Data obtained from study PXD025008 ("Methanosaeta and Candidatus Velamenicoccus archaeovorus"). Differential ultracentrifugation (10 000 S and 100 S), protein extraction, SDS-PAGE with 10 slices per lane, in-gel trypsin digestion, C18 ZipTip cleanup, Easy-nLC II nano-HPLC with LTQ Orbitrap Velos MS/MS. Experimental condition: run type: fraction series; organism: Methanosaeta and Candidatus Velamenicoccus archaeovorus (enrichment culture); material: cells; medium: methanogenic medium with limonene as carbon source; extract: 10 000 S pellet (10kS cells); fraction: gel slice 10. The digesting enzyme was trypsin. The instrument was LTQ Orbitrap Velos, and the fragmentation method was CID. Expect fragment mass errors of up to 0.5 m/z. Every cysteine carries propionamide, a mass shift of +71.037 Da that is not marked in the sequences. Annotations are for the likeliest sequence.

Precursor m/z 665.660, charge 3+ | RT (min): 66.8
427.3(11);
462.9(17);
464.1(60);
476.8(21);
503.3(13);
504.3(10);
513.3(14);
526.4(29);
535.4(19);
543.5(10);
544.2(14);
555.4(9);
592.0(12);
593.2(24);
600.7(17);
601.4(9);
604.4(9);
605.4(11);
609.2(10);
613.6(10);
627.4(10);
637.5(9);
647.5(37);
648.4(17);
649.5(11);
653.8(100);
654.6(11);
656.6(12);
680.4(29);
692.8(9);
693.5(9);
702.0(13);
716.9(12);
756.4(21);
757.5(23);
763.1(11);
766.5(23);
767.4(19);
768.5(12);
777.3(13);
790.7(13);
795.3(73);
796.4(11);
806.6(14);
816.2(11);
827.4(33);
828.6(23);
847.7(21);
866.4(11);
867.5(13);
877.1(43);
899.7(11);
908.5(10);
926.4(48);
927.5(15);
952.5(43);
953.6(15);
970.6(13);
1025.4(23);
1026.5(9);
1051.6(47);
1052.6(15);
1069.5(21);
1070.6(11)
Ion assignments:
| m/z | ion |
|---|---|
| 593.2 | y5+ |
| 680.4 | y6+ +S |
| 795.3 | y7+ +D |
| 926.4 | y8+ +M |
| 1025.4 | y9+ +V |
| 513.3 | y9++ |
| 763.1 | y13++ |
| 877.1 | y15++ +DI |
| 970.6 | b8+ |
| 1069.5 | b9+ +V |
| 535.4 | b9++ |
| 600.7 | b10++ +M |
| 702.0 | b12++ +DS |
| 766.5 | b13++ +E |
| 777.3 | y7-H2O+ |
| 952.5 | b8-H2O+ |
| 1051.6 | b9-H2O+ |
| 464.1 | y8++ or y4+ |
| 796.4 | y7+ isotope |
| 927.5 | y8+ isotope |
| 953.6 | b8-H2O+ isotope |
| 1026.5 | y9+ isotope |
| 1052.6 | b9-H2O+ isotope |
| 1070.6 | b9+ isotope |
First choice: ELDIRFPVVMDSEGTMR
ID confidence: very high, 99%
Not ruled out: n/a
Chemical formula: C85H139N23O28S2 | Monoisotopic mass: 1993.9601 Da | Matched intensity: 48% | Cleavages seen: 8 of 16 | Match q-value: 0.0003 | Measured neutral mass: 1993.958 Da | Order taken from the database: E1-L2, D3-I4, R5-V8, G14-R17